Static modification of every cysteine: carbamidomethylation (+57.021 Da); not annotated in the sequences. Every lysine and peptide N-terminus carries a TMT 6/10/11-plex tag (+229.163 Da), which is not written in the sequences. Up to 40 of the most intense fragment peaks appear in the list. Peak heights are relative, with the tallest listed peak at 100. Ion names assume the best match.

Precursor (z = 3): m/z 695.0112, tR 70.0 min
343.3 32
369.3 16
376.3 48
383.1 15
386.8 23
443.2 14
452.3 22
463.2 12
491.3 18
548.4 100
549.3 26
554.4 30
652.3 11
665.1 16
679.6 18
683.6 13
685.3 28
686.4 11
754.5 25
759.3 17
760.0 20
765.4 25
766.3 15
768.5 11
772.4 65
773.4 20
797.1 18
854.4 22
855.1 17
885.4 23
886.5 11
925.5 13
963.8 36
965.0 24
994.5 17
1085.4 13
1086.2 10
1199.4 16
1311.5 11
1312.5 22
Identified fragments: 343.3 = y4++ | 376.3 = y1 | 383.1 = b4++ | 386.8 = y5++ or y8+++ | 443.2 = y6++ | 463.2 = b5++ | 491.3 = y2 | 548.4 = y3 | 549.3 = y3 M+1 | 652.3 = b3 | 685.3 = y4 | 686.4 = y4 M+1 | 759.3 = b10-H2O++ | 765.4 = b4 | 766.3 = b4 M+1 | 768.5 = b10++ | 772.4 = y5 | 773.4 = y5 M+1 | 797.1 = b11++ | 854.4 = b12++ | 885.4 = y6 | 886.5 = y6 M+1 | 925.5 = b5 | 1085.4 = b6 | 1086.2 = b6 M+1 | 1311.5 = b8
Putative peptide: DCFICCILSHGDK (confident, 99%)
Modified residues: only the fixed ones | Elemental formula: C83[13C]8H145N21[15N]2O26S3 | Theoretical neutral mass: 2082.0102 Da | Error: +0.7 ppm | Explained intensity: 68% | Backbone bonds with an ion: 10 of 12

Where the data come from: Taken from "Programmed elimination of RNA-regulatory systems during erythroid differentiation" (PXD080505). The study's record names Homo sapiens and Mus musculus. The sample: material: sorted blood reticulocytes; method: TMT multiplexed, SPS-MS3 with FAIMS; fraction: BPRP fraction 12. The sample was digested using trypsin. MS/MS fragmentation: CID. Expect fragment mass errors of up to 0.5 m/z.